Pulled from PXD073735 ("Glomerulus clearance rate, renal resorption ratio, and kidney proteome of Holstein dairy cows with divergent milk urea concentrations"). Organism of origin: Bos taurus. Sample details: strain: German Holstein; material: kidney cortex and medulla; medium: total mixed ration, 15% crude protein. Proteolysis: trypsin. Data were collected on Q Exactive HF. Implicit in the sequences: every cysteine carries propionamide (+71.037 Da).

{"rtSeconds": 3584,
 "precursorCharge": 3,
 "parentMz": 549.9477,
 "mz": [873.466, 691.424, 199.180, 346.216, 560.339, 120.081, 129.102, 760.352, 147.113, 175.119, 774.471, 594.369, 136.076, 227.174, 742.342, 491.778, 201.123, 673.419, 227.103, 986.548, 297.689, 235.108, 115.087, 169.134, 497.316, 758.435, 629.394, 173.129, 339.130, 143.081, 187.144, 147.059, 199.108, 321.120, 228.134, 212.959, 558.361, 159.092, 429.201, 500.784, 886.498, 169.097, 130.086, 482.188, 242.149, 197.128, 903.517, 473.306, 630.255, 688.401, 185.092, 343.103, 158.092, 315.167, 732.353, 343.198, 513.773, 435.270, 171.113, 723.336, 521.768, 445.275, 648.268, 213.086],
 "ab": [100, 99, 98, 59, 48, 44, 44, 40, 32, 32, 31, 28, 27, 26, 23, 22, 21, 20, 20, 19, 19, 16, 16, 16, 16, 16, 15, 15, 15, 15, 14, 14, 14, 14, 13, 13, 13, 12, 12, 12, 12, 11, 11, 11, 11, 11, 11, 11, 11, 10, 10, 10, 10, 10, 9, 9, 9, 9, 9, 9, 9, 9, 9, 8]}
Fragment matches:
y5	560.339
y1-H2O	129.102
y1	147.113
y7	774.471
y9-H2O++	491.778
y6	673.419
y9++	500.784
y8-NH3	886.498
y1-NH3	130.086
y8	903.517
y4	473.306
b6-H2O	630.255
b3-H2O	343.103
y3-NH3	343.198
b6	648.268
Plausible peptides:
1. EGCTVSPETISLNVK	0.99
Mods: only the fixed ones
Theoretical neutral mass: 1646.8185 Da
Precursor mass error: +1.7 ppm
Matched intensity: 21%
Bonds covered: 7 of 14
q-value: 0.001
Protein: Dynamin-like GTPase OPA1, mitochondrial (OPA1, A0A3Q1LJL3)
Location: 444-458
Protein's organism: Bos taurus
Order not shown by the fragments: E1-S6, L12-V14
Likely interfering peptide: LLDEAIQAVK (2+), giving b2 227.174, y4 445.275, y5 558.361, y6 629.394, y7 758.435, y8 873.466, y9 986.548